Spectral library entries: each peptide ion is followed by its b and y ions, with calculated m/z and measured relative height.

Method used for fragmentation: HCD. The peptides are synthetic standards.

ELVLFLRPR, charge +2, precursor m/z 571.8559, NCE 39
175.119   375 [y1]; 243.134   999 [b2]; 271.182   13 [y4++]; 272.172   327 [y2]; 342.202   292 [b3]; 344.716   88 [y5++]
401.258   189 [y6++]; 428.273   58 [y3]; 450.793   338 [y7++]; 455.286   41 [b4]; 507.335   281 [y8++]; 541.357   163 [y4]
602.355   9 [b5]; 688.425   350 [y5]; 801.509   416 [y6]; 871.540   42 [b7]; 900.578   182 [y7]; 968.593   37 [b8]

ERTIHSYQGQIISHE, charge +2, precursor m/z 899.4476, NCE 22
285.119   565 [y2]; 372.151   928 [y3]; 485.235   284 [y4]; 637.342   221 [b5]; 657.333   138 [b11++]; 713.875   189 [b12++]
757.392   322 [b13++]; 825.921   999 [b14++]; 834.926   584 [y14++]; 1161.553   174 [y10]; 1313.660   219 [b11]; 1426.744   782 [b12]
1513.776   280 [b13]

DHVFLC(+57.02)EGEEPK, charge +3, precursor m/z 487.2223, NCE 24
147.113   25 [y1]; 244.166   409 [y2]; 250.119   4 [b4++]; 251.629   4 [y4++]; 253.093   78 [b2]; 280.140   25 [y5++]
306.661   92 [b5++]; 344.661   16 [y6++]; 352.162   219 [b3]; 373.208   57 [y3]; 386.676   107 [b6++]; 424.676   236 [y7++]
451.197   26 [b7++]; 479.708   13 [b8++]; 481.218   57 [y8++]; 499.230   732 [b4]; 502.251   82 [y4]; 554.753   4 [y9++]
559.272   999 [y5]; 612.314   870 [b5]; 688.315   878 [y6]; 772.345   190 [b6]; 848.345   201 [y7]; 901.387   26 [b7]
958.409   16 [b8]; 961.430   3 [y8]; 1087.451   10 [b9]

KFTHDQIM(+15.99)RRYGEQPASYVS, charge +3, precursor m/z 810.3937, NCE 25
106.050   88 [y1]; 205.118   306 [y2]; 276.171   57 [b2]; 368.182   25 [y3]; 377.218   25 [b3]; 623.304   65 [y6]
629.304   76 [b5]; 775.388   999 [b12++]; 780.367   21 [y13++]; 839.910   54 [b13++]; 900.939   49 [y15++]; 903.939   160 [b14++]
958.452   52 [y16++]; 987.984   129 [b16++]; 1017.482   25 [b8]; 1026.981   52 [y17++]; 1031.500   284 [b17++]; 1077.505   137 [y18++]
1113.031   882 [b18++]; 1151.039   116 [y19++]; 1162.566   52 [b19++]

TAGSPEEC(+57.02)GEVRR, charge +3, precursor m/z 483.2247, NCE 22
173.092   181 [b2]; 175.119   2 [y1]; 215.648   2 [y3++]; 230.114   19 [b3]; 317.146   38 [b4]; 388.695   5 [y6++]
430.288   2 [y3]; 453.217   7 [y7++]; 517.738   4 [y8++]; 566.264   272 [y9++]; 609.780   52 [y10++]; 638.291   999 [y11++]
673.810   101 [y12++]

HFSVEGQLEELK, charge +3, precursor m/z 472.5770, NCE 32
147.113   309 [y1]; 260.197   476 [y2]; 285.135   812 [b2]; 300.642   127 [b5++]; 316.187   58 [y5++]; 329.153   44 [b6++]
372.167   708 [b3]; 380.216   12 [y6++]; 389.239   266 [y3]; 393.182   42 [b7++]; 471.235   855 [b4]; 518.282   719 [y4]
600.278   517 [b5]; 631.366   999 [y5]; 657.299   195 [b6]; 759.425   72 [y6]; 785.358   287 [b7]; 816.446   255 [y7]
898.442   22 [b8]; 945.489   32 [y8]; 1156.527   19 [b10]